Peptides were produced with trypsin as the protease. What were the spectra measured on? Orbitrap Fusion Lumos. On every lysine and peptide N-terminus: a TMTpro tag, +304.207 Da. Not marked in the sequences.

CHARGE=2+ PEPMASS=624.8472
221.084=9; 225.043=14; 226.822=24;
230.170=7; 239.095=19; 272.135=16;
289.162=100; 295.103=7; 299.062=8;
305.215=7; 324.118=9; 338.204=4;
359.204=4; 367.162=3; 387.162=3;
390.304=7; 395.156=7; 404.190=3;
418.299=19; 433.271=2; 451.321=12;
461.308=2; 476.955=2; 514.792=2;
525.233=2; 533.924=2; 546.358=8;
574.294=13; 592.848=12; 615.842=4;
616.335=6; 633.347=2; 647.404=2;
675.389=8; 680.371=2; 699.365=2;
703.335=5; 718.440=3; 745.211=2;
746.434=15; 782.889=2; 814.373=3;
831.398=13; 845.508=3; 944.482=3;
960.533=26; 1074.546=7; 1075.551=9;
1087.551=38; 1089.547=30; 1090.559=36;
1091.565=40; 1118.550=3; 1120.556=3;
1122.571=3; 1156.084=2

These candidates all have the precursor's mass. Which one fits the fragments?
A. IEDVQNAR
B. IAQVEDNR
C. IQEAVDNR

Choose C, IQEAVDNR.

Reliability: 99%
Explained peaks: y2-NH3 at 272.135, y2 at 289.162, cleaved tag at 305.215, y3-NH3 at 387.162, a1 at 390.304, y3 at 404.190, b1 at 418.299, b2 at 546.358, y5 at 574.294, precursor-H2O++ at 615.842, precursor-NH3++ at 616.335, a3 at 647.404, b3 at 675.389, y6 at 703.335, a4 at 718.440, b4 at 746.434, y7-NH3 at 814.373, y7 at 831.398, b5 at 845.508, b6 at 960.533